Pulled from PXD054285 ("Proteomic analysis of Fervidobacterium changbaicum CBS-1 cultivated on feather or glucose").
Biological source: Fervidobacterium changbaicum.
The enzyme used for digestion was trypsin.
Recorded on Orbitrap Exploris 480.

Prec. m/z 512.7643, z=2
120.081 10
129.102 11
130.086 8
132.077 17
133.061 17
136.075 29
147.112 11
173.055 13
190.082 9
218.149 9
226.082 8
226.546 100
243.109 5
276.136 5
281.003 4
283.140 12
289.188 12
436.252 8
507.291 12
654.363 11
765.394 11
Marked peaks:
* 147.112 = y1+ +K
* 218.149 = y2+ +A
* 289.188 = y3+ +A
* 436.252 = y4+ +F
* 507.291 = y5+ +A
* 654.363 = y6+ +F
* 243.109 = b2+ +NQ
* 129.102 = y1-H2O+
* 130.086 = y1-NH3+
* 765.394 = y7-NH3+
* 226.082 = b2-NH3+
* 120.081 = imm. F
First choice: NQQFAFAAK [99%]
Mods: none
Elemental formula: C47H69N13O13
Backbone bonds with an ion: 7 of 8
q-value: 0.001
Organism: Fervidobacterium changbaicum
Measured neutral mass: 1023.514 Da
Order not shown by the fragments: N1-Q2